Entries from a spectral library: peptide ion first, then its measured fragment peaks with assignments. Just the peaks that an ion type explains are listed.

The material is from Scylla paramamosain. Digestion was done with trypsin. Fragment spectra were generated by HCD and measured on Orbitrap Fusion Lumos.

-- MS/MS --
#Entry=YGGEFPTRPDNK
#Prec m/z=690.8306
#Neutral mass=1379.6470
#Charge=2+
Mass  RA  ion
102.055  74  imm E
115.050  73  internal GG
120.081  216  imm F
129.102  144  y1-H2O+
130.086  43  y1-NH3+
136.076  921  imm Y
147.113  51  y1+
159.076  41  internal GE-CO
187.071  144  internal GE
193.097  107  a2+
221.092  369  b2+
244.093  221  internal GGE
244.129  48  y2-NH3+
261.156  170  y2+
277.118  98  internal EF
278.114  357  b3+
334.140  43  internal GEF
355.209  143  internal PTR
379.161  147  a4+
391.161  41  internal GGEF
407.156  105  b4+
414.222  73  y7++
455.225  64  y4-H2O+
473.235  164  y4+
502.277  41  internal FPTR
567.288  303  internal PTRPD
629.336  56  y5+
681.331  60  internal PTRPDN
682.315  102  prec-NH3++
713.357  42  y6-NH3+
730.384  98  y6+
809.427  94  y7-H2O+
810.410  172  y7-NH3+
827.436  1000  y7+
974.505  344  y8+
1103.549  41  y9+
1120.506  127  b10+
1160.570  100  y10+
1217.591  232  y11+
Estimated confidence: 99%

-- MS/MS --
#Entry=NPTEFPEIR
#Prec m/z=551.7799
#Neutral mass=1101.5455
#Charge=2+
Mass  RA  ion
120.081  341  imm F
158.092  54  y1-NH3+
171.113  86  internal PT-CO
175.119  374  y1+
181.097  58  internal PT-H2O
184.108  85  a2+
195.076  168  b2-NH3+
199.108  73  internal PT
203.103  58  internal TE-CO
212.103  139  b2+
213.087  45  internal TE-H2O
227.103  134  internal PE
231.098  71  internal TE
257.653  167  y4++
271.177  97  y2-NH3+
288.203  635  y2+
295.140  67  b3-H2O+
296.124  70  b3-NH3+
310.140  55  internal PTE-H2O
328.151  41  internal PTE
340.187  50  internal PEI
374.171  37  internal EFP
417.246  80  y3+
497.272  218  y4-NH3+
514.298  1000  y4+
644.340  69  y5-NH3+
661.366  681  y5+
772.398  177  y6-H2O+
790.409  518  y6+
873.445  54  y7-H2O+
891.457  542  y7+
Estimated confidence: 99%